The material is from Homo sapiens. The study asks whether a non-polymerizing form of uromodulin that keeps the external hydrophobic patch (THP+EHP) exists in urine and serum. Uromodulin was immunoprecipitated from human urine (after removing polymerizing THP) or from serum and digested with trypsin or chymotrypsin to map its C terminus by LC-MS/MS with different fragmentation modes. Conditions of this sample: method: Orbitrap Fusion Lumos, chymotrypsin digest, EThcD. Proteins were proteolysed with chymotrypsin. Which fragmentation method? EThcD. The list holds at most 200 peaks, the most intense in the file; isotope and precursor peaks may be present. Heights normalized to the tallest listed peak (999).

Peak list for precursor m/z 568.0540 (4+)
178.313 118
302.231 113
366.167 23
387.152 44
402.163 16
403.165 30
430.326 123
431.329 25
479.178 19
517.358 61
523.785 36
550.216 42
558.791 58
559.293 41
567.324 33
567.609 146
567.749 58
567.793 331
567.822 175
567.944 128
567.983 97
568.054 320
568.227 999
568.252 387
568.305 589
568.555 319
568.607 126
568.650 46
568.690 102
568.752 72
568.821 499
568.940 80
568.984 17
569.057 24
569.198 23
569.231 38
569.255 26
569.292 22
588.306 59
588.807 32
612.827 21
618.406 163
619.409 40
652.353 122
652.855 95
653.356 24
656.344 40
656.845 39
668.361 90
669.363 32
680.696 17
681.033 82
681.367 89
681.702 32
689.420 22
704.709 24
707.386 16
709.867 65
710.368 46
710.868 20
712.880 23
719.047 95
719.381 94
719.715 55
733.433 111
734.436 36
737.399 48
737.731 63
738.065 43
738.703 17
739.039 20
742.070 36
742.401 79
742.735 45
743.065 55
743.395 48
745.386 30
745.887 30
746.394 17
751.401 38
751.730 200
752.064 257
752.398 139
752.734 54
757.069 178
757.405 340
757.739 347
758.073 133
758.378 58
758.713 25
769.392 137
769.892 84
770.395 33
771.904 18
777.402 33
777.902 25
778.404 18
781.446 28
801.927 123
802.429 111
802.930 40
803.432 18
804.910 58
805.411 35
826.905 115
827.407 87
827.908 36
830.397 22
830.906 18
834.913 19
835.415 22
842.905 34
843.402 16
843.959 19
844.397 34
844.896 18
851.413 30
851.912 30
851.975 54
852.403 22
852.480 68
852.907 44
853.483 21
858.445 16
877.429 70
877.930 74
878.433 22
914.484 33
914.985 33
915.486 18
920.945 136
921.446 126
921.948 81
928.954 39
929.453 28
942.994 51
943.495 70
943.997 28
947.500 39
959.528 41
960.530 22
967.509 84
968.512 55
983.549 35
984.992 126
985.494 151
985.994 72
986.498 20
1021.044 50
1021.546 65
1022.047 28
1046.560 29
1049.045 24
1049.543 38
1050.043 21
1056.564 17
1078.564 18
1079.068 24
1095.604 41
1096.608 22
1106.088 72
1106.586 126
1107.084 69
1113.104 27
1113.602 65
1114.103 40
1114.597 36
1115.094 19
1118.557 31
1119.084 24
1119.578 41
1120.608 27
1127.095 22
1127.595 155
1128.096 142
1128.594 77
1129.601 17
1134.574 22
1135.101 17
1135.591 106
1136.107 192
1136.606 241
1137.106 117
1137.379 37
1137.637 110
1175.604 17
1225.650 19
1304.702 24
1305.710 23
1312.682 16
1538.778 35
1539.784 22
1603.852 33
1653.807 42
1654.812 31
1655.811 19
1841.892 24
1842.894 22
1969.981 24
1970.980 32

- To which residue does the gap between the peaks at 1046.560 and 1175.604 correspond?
  Difference 129.044, in line with glutamate (E) (residue mass 129.043).

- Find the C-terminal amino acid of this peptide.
  Leucine or isoleucine, i.e. L/I.

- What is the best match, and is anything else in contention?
  RKKSTDEPSEKDALQPGRNL (99%)

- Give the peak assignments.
  712.88 [y13++]; 777.40 [y14++]; 834.91 [y15++]; 928.95 [y17++]; 668.36 [z6]; 781.45 [z7]; 852.48 [z8]; 967.51 [z9]; 1095.60 [z10]; 612.83 [z11++]; 656.34 [z12++]; 769.39 [z14++]; 826.91 [z15++]; 877.43 [z16++]; 920.95 [z17++]; 984.99 [z18++]; 1049.05 [z19++]; 302.23 [c2]; 430.33 [c3]; 517.36 [c4]; 618.41 [c5]; 733.43 [c6]; 959.53 [c8]; 1046.56 [c9]; 523.79 [c9++]; 1175.60 [c10]; 588.31 [c10++]; 652.35 [c11++]; 709.87 [c12++]; 801.93 [c14++]; 914.48 [c16++]; 942.99 [c17++]; 1021.04 [c18++]; 681.03 [c18+++]; 719.05 [c19+++]; 968.51 [z9+H]; 1096.61 [z10+H]; 1225.65 [z11+H]; 1312.68 [z12+H]; 1538.78 [z14+H]; 1653.81 [z15+H]; 1841.89 [z17+H]; 1969.98 [z18+H]; 568.05 [precursor++++]; 757.07 [precursor+++]; 1135.10 [precursor++]; 431.33 [c3 isotope]; 568.31 [precursor++++ isotope]; 568.56 [precursor++++ 2nd isotope]; 588.81 [c10++ isotope]; 619.41 [c5 isotope]; 652.86 [c11++ isotope]; 653.36 [c11++ 2nd isotope]; 656.85 [z12++ isotope]; 669.36 [z6 isotope]; 681.37 [c18+++ isotope]; 681.70 [c18+++ 2nd isotope]; 710.37 [c12++ isotope]; 710.87 [c12++ 2nd isotope]; 719.38 [c19+++ isotope]; 719.72 [c19+++ 2nd isotope]; 734.44 [c6 isotope]; 757.41 [precursor+++ isotope]; 757.74 [precursor+++ 2nd isotope]; 758.07 [precursor+++ 3rd isotope]; 769.89 [z14++ isotope]; 770.40 [z14++ 2nd isotope]; 777.90 [y14++ isotope]; 778.40 [y14++ 2nd isotope]; 802.43 [c14++ isotope]; 802.93 [c14++ 2nd isotope]; 803.43 [c14++ 3rd isotope]; 827.41 [z15++ isotope]; 827.91 [z15++ 2nd isotope]; 835.42 [y15++ isotope]; 853.48 [z8 isotope]; 877.93 [z16++ isotope]; 878.43 [z16++ 2nd isotope]; 914.99 [c16++ isotope]; 915.49 [c16++ 2nd isotope]; 921.45 [z17++ isotope]; 921.95 [z17++ 2nd isotope]; 929.45 [y17++ isotope]; 943.50 [c17++ isotope]; 944.00 [c17++ 2nd isotope]; 960.53 [c8 isotope]; 985.49 [z18++ isotope]; 985.99 [z18++ 2nd isotope]; 986.50 [z18++ 3rd isotope]; 1021.55 [c18++ isotope]; 1022.05 [c18++ 2nd isotope]; 1049.54 [z19++ isotope]; 1050.04 [z19++ 2nd isotope]; 1539.78 [z14+H isotope]; 1654.81 [z15+H isotope]; 1655.81 [z15+H 2nd isotope]; 1842.89 [z17+H isotope]; 1970.98 [z18+H isotope]

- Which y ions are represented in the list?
  y13, y14, y15 and y17.

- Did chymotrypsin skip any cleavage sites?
  1: after L14.